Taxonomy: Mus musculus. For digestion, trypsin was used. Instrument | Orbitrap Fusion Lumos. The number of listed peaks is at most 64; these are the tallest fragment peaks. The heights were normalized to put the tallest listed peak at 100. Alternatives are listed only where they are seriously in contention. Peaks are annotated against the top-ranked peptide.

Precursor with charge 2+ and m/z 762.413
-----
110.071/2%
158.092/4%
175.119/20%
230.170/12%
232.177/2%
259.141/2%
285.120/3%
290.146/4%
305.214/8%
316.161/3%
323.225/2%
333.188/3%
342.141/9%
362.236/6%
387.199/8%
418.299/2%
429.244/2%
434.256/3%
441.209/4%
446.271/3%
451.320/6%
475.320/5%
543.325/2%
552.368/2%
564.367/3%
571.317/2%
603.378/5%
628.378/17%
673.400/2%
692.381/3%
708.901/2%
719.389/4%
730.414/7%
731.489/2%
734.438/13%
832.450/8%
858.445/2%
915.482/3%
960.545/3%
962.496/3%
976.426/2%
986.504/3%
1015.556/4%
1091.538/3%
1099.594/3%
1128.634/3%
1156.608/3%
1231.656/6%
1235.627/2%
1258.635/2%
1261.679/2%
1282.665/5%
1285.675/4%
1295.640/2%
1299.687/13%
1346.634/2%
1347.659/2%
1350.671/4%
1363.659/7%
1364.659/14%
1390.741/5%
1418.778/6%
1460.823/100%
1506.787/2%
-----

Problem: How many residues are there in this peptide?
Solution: 11 amino acid residues.

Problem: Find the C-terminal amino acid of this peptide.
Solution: R, arginine.

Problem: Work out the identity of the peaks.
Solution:
* 175.119 = y1
* 628.378 = y6-64
* 832.450 = b5
* 305.214 = whole tag
* 730.414 = prec-64^2+
* 362.236 = b1
* 475.320 = b2
* 603.378 = b3
* 158.092 = y1-17
* 915.482 = b6-64
* 316.161 = y3-17
* 692.381 = y6
* 446.271 = y4
* 333.188 = y3
* 429.244 = y4-17
* 259.141 = y2-17

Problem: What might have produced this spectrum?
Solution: [TMTpro]-GLQNDM[Oxidation]VLGTR
Match probability: 0.99